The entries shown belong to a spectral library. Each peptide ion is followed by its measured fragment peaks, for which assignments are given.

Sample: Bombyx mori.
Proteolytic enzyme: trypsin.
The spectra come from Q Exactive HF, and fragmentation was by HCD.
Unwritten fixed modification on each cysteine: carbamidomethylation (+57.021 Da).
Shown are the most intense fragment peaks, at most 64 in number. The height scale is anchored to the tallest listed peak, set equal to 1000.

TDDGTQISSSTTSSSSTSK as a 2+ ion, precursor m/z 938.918
mz 126.055 intensity 423
mz 127.039 intensity 174
mz 129.102 intensity 63 <y1-18>
mz 138.055 intensity 670
mz 144.066 intensity 182
mz 145.050 intensity 146
mz 147.113 intensity 48 <y1>
mz 163.060 intensity 158
mz 168.066 intensity 269
mz 175.119 intensity 59
mz 184.074 intensity 132
mz 186.076 intensity 335
mz 204.087 intensity 1000
mz 217.083 intensity 49 <b2>
mz 230.114 intensity 41
mz 256.093 intensity 48
mz 332.110 intensity 65 <b3>
mz 335.193 intensity 51 <y3>
mz 351.133 intensity 66
mz 366.140 intensity 121
mz 369.143 intensity 162
mz 384.152 intensity 42
mz 389.130 intensity 65 <b4>
mz 402.162 intensity 47 <int. DGTQ>
mz 422.226 intensity 65 <y4>
mz 454.157 intensity 53
mz 472.168 intensity 105 <b5-18>
mz 490.177 intensity 56 <b5>
mz 509.258 intensity 80 <y5>
mz 528.193 intensity 50
mz 572.222 intensity 45
mz 582.216 intensity 52
mz 596.289 intensity 85 <y6>
mz 600.227 intensity 147 <b6-18>
mz 601.223 intensity 39
mz 618.237 intensity 119 <b6>
mz 627.337 intensity 43
mz 683.322 intensity 116 <y7>
mz 713.311 intensity 63 <b7-18>
mz 731.322 intensity 155 <b7>
mz 736.291 intensity 44
mz 777.879 intensity 38
mz 784.370 intensity 105 <y8>
mz 802.815 intensity 45
mz 818.351 intensity 41 <b8>
mz 885.417 intensity 113 <y9>
mz 900.939 intensity 41
mz 915.055 intensity 49
mz 920.909 intensity 44
mz 921.407 intensity 57
mz 929.916 intensity 103 <precursor-18^2+>
mz 930.423 intensity 135 <precursor-18^2+ isotope>
mz 943.394 intensity 62
mz 972.450 intensity 148 <y10>
mz 1059.483 intensity 264 <y11>
mz 1110.490 intensity 45
mz 1128.505 intensity 69 <y12-18>
mz 1146.515 intensity 816 <y12>
mz 1205.577 intensity 39
mz 1259.600 intensity 333 <y13>
mz 1370.643 intensity 59 <y14-17>
mz 1387.659 intensity 123 <y14>
mz 1406.676 intensity 59
mz 1407.682 intensity 91
Estimated probability: 99%